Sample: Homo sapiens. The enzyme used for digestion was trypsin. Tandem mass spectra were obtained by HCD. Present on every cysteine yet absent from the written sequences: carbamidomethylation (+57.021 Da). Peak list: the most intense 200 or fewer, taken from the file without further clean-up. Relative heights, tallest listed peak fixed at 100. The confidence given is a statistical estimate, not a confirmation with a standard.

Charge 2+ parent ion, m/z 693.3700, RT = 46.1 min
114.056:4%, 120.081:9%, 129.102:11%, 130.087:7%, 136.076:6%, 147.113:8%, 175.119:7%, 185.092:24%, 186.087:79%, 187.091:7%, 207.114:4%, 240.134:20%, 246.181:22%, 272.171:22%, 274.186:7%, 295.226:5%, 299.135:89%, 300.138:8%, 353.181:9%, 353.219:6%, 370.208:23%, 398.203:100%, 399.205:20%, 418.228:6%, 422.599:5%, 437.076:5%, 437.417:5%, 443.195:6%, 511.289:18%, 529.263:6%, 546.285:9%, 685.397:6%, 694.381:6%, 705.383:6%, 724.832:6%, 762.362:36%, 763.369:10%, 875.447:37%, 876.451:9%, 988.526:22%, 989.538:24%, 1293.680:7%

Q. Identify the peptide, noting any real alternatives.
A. [Acetyl]-AANVLLSEQGDVK [0.99]

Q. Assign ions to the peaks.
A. 114.056 (b1); 129.102 (y1-18); 130.087 (y1-17); 147.113 (y1); 185.092 (b2); 186.087 (internal-AN); 187.091 (internal-AN 13C); 246.181 (y2); 299.135 (b3); 300.138 (b3 13C); 370.208 (a4); 398.203 (b4); 399.205 (b4 13C); 418.228 (y4); 511.289 (b5); 529.263 (y5-17); 546.285 (y5); 762.362 (y7); 763.369 (y7 13C); 875.447 (y8); 876.451 (y8 13C); 988.526 (y9)

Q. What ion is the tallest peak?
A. You are looking at b4 at m/z 398.203, which corresponds to the first 4 residues (AANV), charge 1+.